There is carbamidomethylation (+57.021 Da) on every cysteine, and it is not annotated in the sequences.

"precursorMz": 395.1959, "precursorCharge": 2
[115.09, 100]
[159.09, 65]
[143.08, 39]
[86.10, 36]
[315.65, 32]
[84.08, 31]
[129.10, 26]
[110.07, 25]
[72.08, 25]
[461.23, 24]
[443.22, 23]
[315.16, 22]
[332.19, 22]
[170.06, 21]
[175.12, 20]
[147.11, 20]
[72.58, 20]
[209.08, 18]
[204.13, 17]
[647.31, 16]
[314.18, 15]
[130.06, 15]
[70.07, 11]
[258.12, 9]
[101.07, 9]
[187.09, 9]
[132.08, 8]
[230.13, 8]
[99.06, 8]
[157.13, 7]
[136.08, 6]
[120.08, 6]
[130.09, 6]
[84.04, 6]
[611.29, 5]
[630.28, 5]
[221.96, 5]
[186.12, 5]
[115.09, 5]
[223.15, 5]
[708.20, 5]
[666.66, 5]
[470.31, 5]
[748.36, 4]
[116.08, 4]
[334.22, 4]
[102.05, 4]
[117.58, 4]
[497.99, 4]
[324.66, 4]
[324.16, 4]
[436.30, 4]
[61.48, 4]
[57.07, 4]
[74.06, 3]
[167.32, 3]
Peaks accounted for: 147.11: y1 +K; 204.13: y2 +G; 332.19: y3 +Q; 461.23: y4 +E; 647.31: y5 +W; 324.16: y5++; 143.08: b2 +AA; 129.10: y1-H2O; 130.09: y1-NH3; 186.12: y2-H2O; 314.18: y3-H2O; 315.16: y3-NH3; 443.22: y4-H2O; 630.28: y5-NH3; 315.65: y5-NH3++; 115.09: a2; 230.13: int AW-CO; 258.12: int AW; 84.04: immonium E-H2O; 84.08: immonium K-NH3; 101.07: immonium Q; 102.05: immonium E; 159.09: immonium W
Rank 1: AAWEQGK
Reliability: confident, 99%
Lower-ranked matches: n/a
Calculated monoisotopic mass: 788.3817 Da; Source protein: Methylthioribose-1-phosphate isomerase (mtnA, A0A0K2GCA0); Position in protein: 175-181; Organism: Nitrospira moscoviensis; Precursor neutral mass: 788.377 Da; Residues whose order the peaks leave open: none

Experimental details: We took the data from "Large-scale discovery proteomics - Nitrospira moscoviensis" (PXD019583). Organism: Nitrospira moscoviensis. Conditions of this sample: run type: fraction series; strain: M-1; genome: NZ_CP011801.1; material: cells; medium: NOB mineral salts medium with nitrite; setting: membrane bioreactor, steady state; extract: soluble protein fraction, high pH reversed-phase fractionated; fraction: high pH fraction 8. Proteolysis: trypsin. Spectra were acquired on Q Exactive.